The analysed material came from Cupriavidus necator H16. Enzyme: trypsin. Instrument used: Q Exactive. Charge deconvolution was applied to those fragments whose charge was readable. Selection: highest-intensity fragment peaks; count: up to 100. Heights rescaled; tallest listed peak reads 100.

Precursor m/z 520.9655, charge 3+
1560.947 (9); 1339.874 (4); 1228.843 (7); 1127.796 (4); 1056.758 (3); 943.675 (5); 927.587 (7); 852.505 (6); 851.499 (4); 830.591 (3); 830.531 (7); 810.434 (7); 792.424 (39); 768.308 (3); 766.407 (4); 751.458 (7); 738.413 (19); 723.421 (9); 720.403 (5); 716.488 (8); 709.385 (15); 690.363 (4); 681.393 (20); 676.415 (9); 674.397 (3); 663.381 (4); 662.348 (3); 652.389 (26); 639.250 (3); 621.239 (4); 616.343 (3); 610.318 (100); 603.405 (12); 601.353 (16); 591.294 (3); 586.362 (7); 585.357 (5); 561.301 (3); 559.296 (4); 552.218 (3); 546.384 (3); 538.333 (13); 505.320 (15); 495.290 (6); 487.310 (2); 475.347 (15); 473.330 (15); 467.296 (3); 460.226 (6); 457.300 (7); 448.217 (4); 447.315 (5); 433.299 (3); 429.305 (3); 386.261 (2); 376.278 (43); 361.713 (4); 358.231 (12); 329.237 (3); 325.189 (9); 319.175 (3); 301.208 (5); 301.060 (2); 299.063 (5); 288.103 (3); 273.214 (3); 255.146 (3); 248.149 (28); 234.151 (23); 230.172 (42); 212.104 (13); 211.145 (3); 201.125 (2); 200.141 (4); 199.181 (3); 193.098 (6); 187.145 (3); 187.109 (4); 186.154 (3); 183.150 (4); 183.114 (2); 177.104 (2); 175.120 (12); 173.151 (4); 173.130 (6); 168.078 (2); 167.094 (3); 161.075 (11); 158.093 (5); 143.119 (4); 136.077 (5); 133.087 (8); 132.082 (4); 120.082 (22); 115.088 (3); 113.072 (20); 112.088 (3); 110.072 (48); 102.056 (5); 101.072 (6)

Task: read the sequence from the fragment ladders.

The precursor, m/z 520.9655 with charge state 3+, has neutral mass 1559.875 Da.

We read the y series from the C-terminus, starting from water plus a proton (19.018):
y1 376.278: +357.260 = K(+229.16)
y2 505.320: +129.042 = E
y3 652.389: +147.069 = F
y4 751.458: +99.069 = V
y5 852.505: +101.047 = T
Beyond the last y ion, up to the whole peptide (MH+): 708.38 = a stretch that the mass alone does not identify

b series, reading in from the N-terminus, initial value a proton (1.007):
b1 301.208: +300.201 = A with the terminal +229.16
b2 358.231: +57.023 = G
b3 495.290: +137.059 = H
b4 610.318: +115.028 = D
b5 709.385: +99.067 = V
b6 810.434: +101.049 = T

Matched to (tmt)-AGHDVTVFEK(tmt), 1559.871 Da calc.

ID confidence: 99%
Fragment annotation:
imm(E)	102.056
imm(H)	110.072
imm(F)	120.082
int(VT-28)	173.130
int(VT-18)	183.114
int(VT)	201.125
intact tag	230.172
b3^2	248.149
a1	273.214
b1	301.208
b2	358.231
y1	376.278
a3	467.296
y2-18	487.310
b3	495.290
y2	505.320
b4	610.318
y3	652.389
a5	681.393
b5	709.385
y4	751.458
b6-18	792.424
b6	810.434
y5	852.505